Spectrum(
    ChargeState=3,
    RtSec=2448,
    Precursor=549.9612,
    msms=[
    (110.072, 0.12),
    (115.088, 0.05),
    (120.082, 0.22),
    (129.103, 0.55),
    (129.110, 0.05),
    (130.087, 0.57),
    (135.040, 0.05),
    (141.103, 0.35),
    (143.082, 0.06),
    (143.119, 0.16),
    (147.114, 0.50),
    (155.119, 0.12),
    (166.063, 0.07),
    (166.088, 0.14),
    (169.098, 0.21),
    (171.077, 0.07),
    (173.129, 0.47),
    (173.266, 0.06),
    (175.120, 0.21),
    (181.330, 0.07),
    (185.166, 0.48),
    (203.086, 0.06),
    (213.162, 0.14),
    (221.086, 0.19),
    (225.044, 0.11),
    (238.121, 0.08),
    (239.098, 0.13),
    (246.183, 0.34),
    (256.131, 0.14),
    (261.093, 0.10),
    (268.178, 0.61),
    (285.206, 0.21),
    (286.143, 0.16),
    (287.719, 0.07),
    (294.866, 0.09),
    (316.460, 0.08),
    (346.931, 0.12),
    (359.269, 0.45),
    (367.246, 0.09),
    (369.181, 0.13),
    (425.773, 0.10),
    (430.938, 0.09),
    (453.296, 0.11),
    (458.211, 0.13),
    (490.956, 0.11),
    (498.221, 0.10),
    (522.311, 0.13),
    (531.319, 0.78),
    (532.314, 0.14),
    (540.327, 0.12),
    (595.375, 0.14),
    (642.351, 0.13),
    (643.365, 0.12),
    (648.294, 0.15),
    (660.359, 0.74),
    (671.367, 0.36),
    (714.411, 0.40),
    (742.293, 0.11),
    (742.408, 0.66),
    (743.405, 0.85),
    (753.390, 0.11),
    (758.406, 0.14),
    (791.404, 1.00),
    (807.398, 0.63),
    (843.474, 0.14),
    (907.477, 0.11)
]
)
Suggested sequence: KRPASMAVM[+15.9949]EGDLVK
Match probability: 95%
Modified residues: oxidation on M9
Formula: C69H122N20O22S2
Calculated monoisotopic mass: 1646.8484 Da
Protein match: Rho GTPase-activating protein 17 (ARHGAP17, Q68EM7)
Position in protein: 480-494
Taxon: Homo sapiens
Fragment annotation: 129.103: y1-18 | 130.087: y1-17 | 141.103: int(PA-28) | 147.114: y1 | 169.098: int(PA) | 185.166: int(LV-28) | 203.086: int(MA) | 213.162: int(LV) | 238.121: int(PAS-18) | 246.183: y2 | 256.131: int(PAS) | 268.178: b2-17 | 285.206: b2 | 286.143: int(GDL) | 359.269: y3 | 453.296: b4 | 458.211: int(PASMA) | 531.319: y5 | 540.327: b5 | 642.351: y6-18 | 660.359: y6 | 671.367: b6 | 714.411: a7 | 742.408: b7 | 807.398: y7

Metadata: This sample is of Homo sapiens origin. Digest: trypsin. MS/MS fragmentation: HCD.